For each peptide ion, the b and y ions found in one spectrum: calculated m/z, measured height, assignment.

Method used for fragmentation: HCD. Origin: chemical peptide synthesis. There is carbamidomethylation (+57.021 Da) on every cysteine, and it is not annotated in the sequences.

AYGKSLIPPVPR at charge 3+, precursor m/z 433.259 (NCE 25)
175.119|0.010 y1
186.124|0.030 y3^2+
234.650|0.060 y4^2+
235.108|0.040 b2
272.172|0.040 y2
283.176|1.000 y5^2+
371.240|0.020 y3
420.224|0.020 b4
468.293|0.570 y4
507.256|0.020 b5
532.335|0.020 y10^2+
565.346|0.550 y5
620.340|0.250 b6
733.424|0.210 b7

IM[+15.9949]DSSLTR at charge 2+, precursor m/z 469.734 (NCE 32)
175.119|0.210 y1
261.127|0.100 b2
276.167|0.050 y2
389.251|0.060 y3
413.192|0.100 y7^2+
476.283|0.190 y4
563.315|0.470 y5
678.342|1.000 y6
825.377|0.410 y7

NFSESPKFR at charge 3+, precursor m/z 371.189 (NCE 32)
175.119|0.380 y1
225.645|0.050 y3^2+
262.119|0.030 b2
274.171|1.000 y4^2+
317.687|0.810 y5^2+
322.187|0.910 y2
382.208|0.200 y6^2+
425.725|0.560 y7^2+
450.282|0.440 y3
499.259|0.040 y8^2+
547.335|0.910 y4
634.367|0.560 y5
763.410|0.100 y6
850.442|0.080 y7